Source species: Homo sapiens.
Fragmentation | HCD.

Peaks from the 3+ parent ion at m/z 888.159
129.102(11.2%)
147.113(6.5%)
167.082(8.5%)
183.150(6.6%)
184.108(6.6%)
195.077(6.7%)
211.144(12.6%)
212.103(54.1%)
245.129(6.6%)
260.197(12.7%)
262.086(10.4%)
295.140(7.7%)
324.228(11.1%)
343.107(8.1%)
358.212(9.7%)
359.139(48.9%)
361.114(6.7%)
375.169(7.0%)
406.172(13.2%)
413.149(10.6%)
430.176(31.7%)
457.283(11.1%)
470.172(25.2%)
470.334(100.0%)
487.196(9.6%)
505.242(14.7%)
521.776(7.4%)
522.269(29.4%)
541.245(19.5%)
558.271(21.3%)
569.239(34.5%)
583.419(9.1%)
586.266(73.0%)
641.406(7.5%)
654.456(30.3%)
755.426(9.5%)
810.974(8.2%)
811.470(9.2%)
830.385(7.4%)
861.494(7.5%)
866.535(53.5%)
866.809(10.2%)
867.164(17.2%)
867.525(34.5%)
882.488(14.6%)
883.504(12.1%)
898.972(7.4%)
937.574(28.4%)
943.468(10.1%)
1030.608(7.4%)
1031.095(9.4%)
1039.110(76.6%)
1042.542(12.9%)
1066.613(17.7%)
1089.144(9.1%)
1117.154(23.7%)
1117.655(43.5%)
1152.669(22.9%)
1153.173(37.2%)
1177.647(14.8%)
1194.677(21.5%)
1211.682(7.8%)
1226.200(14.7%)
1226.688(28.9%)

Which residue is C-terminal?
Lysine, K.

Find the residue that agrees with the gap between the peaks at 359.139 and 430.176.
Observed 71.037, residue mass 71.037, matched to alanine (A).

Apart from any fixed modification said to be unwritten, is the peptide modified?
Yes. What should be reported: oxidation on M3.

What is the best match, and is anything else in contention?
PNM[Oxidation]AGVPFLVLANKQEAPDALPLLK
Estimated confidence: high, 99%
Not ruled out: none close

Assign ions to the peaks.
470.334 [y4+], 1039.110 [y19++], 586.266 [b6+], 212.103 [b2+], 866.535 [y8+], 359.139 [b3+], 1117.655 [y21++ isotope], 1153.173 [y22++ isotope], 569.239 [b6-NH3+], 430.176 [b4+], 654.456 [y6+], 522.269 [b6-CH4SO+], 937.574 [y9+], 470.172 [b5-NH3+], 1117.154 [y21++], 1152.669 [y22++], 1194.677 [y11+], 558.271 [a6+], 1066.613 [y10+], 1177.647 [y11-NH3+], 1226.200 [y23++], 882.488 [p-NH3+++], 1042.542 [b10+], 260.197 [y2+], 211.144 [internal-LP], 129.102 [y1-H2O+], 324.228 [internal-LPL], 457.283 [internal-VPFL], 413.149 [b4-NH3+], 262.086 [internal-NM[Oxidation]], 943.468 [b9+], 358.212 [internal-PFL], 487.196 [b5+], 811.470 [y15++ isotope], 583.419 [y5+], 810.974 [y15++], 295.140 [b3-CH4SO+], 641.406 [internal-PFLVLA], 830.385 [b8+], 898.972 [b17++], 375.169 [internal-M[Oxidation]AGV], 195.077 [b2-NH3+], 184.108 [a2+], 245.129 [internal-PF], 183.150 [internal-LP-CO], 147.113 [y1+]

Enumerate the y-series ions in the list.
y1, y2, y4, y5, y6, y8, y9, y10, y11, y15, y19, y21, y22 and y23.

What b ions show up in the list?
b2, b3, b4, b5, b6, b8, b9, b10 and b17.